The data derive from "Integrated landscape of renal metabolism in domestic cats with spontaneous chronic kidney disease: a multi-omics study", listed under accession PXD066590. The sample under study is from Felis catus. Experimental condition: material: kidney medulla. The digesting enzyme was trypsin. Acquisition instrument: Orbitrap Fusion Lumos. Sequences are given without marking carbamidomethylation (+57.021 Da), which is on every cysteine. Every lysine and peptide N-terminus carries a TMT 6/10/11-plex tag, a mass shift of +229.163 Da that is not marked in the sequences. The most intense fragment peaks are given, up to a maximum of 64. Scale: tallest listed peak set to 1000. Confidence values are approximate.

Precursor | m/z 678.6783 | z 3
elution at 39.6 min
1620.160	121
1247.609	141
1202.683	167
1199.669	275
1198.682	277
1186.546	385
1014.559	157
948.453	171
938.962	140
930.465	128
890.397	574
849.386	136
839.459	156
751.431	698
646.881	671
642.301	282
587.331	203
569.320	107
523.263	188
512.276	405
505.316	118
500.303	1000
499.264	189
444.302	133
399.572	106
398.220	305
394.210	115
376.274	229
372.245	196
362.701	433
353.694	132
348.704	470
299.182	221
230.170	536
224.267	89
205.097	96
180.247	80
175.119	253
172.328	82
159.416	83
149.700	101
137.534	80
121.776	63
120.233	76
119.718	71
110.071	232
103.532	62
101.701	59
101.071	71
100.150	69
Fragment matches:
m/z 175.119: y1 +R
m/z 890.397: y7
m/z 1186.546: y10 +PAQ
m/z 642.301: y11^2 +P
m/z 372.245: b2 +AA
m/z 500.303: b3 +Q
m/z 751.431: b6 +PPG
m/z 394.210: int. AQPP
m/z 101.071: imm. Q
m/z 230.170: cleaved tag
Peptide candidates:
- AAQPPGPPAQPCQLCGR 90%
Molecular formula: C83[13C]4H141N26[15N]O25S2 | Error: -0.4 ppm | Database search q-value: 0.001 | Protein: C2H2-type domain-containing protein (ZNF428, A0ABI7YXN3) | Residues: 108-124 | Organism: Felis catus